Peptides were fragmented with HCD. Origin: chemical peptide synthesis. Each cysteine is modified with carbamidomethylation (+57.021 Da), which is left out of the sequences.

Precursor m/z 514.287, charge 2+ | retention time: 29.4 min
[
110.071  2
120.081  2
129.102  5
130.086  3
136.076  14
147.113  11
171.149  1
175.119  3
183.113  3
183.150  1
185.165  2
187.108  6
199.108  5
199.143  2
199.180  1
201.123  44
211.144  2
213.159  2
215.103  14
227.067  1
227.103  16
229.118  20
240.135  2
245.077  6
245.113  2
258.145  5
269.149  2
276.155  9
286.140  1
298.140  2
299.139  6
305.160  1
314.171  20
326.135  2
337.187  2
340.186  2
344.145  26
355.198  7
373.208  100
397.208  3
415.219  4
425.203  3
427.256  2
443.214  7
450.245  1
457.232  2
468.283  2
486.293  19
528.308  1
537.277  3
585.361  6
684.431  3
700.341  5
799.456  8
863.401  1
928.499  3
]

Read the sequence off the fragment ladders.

Precursor at m/z 514.287 and 2+, hence neutral mass 1026.559 Da.

y ladder from the C-terminus, baseline water + proton = 19.018:
y1 147.113: +128.095 = K
y2 276.155: +129.042 = E
y3 373.208: +97.053 = P
y4 486.293: +113.085 = L/I
y5 585.361: +99.068 = V
y6 684.431: +99.070 = V
y7 799.456: +115.025 = D
y8 928.499: +129.043 = E
Delta (MH+ - last y): 99.07 = V

The b ions, taken from the N-terminus, build up from a proton (1.007):
b2 229.118: +228.111 = a gap that fits D + L/I, or E + V, or M + P (order open)
b3 344.145: +115.027 = D
b4 443.214: +99.069 = V

We match the spectrum to VEDVVLPEK, calculated mass 1026.560 Da. Telling L from I takes more than these masses.

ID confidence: high, 99%
Interpreted peaks:
| m/z | ion |
|---|---|
| 147.113 | y1+ |
| 276.155 | y2+ |
| 373.208 | y3+ |
| 486.293 | y4+ |
| 585.361 | y5+ |
| 684.431 | y6+ |
| 799.456 | y7+ |
| 928.499 | y8+ |
| 229.118 | b2+ |
| 344.145 | b3+ |
| 443.214 | b4+ |
| 129.102 | y1-H2O+ |
| 130.086 | y1-NH3+ |
| 258.145 | y2-H2O+ |
| 355.198 | y3-H2O+ |
| 468.283 | y4-H2O+ |
| 326.135 | b3-H2O+ |
| 425.203 | b4-H2O+ |
| 201.123 | a2+ |
| 415.219 | a4+ |
| 171.149 | internal-VV-CO |
| 183.150 | internal-LP-CO |
| 185.165 | internal-VL-CO |
| 187.108 | internal-DV-CO |
| 199.108 | internal-PE-CO |
| 199.143 | internal-VV |
| 211.144 | internal-LP |
| 213.159 | internal-VL |
| 215.103 | internal-DV |
| 227.067 | internal-ED-H2O |
| 227.103 | internal-PE |
| 245.077 | internal-ED |
| 314.171 | internal-DVV |
| 340.186 | internal-LPE |
| 427.256 | internal-DVVL |